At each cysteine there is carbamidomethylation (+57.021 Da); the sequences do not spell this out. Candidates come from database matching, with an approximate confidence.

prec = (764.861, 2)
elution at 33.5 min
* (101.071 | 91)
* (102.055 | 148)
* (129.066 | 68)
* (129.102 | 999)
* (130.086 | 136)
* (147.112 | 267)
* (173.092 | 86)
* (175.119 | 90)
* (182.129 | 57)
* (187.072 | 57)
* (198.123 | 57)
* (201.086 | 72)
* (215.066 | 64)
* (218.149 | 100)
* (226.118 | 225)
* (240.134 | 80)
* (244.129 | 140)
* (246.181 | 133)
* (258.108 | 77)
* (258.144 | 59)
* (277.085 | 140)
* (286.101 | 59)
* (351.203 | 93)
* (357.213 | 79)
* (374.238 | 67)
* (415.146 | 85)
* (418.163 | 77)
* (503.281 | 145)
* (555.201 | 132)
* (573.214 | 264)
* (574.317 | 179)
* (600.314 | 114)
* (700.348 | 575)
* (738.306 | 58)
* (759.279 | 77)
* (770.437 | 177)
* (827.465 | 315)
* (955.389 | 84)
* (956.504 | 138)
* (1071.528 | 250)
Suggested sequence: (fo)-GEDKDEGPVAEQVK
Certainty: 0.90
PTMs: formylation on the N-terminus | Molecular formula: C63H101N17O27 | Intensity explained: 70% | Bonds covered: 11 of 13 | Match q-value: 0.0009 | Protein match: Ataxin-2-like protein (ATXN2L, Q8WWM7)
Labelled peaks:
147.112	y1 +K
246.181	y2 +V
374.238	y3 +Q
503.281	y4 +E
574.317	y5 +A
770.437	y7 +PV
827.465	y8 +G
956.504	y9 +E
1071.528	y10 +D
600.314	y11^2 +K
215.066	b2 +(fo)-GE
573.214	b5 +DKD
759.279	b7 +EG
955.389	b9 +PV
129.102	y1-H2O
130.086	y1-NH3
357.213	y3-NH3
555.201	b5-H2O
187.072	a2
173.092	AE-CO internal
201.086	AE internal
244.129	DK internal
258.108	EQ internal
101.071	imm. Q
102.055	imm. E

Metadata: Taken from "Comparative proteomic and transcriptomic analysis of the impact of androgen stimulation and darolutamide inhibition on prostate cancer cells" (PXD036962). The biological material was derived from Homo sapiens. Recorded for this sample: strain: VCaP; material: prostate cancer cell line. The proteins were cleaved with trypsin. Instrument and fragmentation method: Q Exactive Plus, HCD.